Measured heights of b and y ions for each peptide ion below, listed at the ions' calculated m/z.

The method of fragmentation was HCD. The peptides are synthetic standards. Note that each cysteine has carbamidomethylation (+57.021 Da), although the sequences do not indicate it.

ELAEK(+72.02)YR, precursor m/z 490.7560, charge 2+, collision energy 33
175.119 21 y1
243.134 10 b2
314.171 2 b3
334.174 1 y4++
338.182 35 y2
369.693 3 y5++
426.235 1 y6++
538.298 56 y3
667.341 48 y4
738.378 100 y5
851.462 5 y6

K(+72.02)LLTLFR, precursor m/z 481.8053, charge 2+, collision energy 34
175.119 29 y1
314.207 15 b2
322.187 7 y2
435.271 13 y3
536.319 33 y4
649.403 100 y5
762.487 40 y6

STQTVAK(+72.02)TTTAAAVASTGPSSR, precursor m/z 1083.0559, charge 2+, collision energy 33
175.119 8 y1
189.087 3 b2
262.151 2 y2
317.146 7 b3
418.193 22 b4
446.236 12 y4
503.257 23 y5
517.262 10 b5
588.299 10 b6
588.304 10 y13++
604.305 13 y6
689.352 3 y15++
691.337 33 y7
762.374 52 y8
788.415 6 b7
789.410 2 y16++
861.442 29 y9
889.463 4 b8
932.480 39 y10
1003.517 54 y11
1074.554 42 y12
1175.601 39 y13
1233.632 3 b12
1276.649 59 y14
1377.697 100 y15
1577.813 43 y16
1648.850 66 y17
1747.918 9 y18
1848.966 3 y19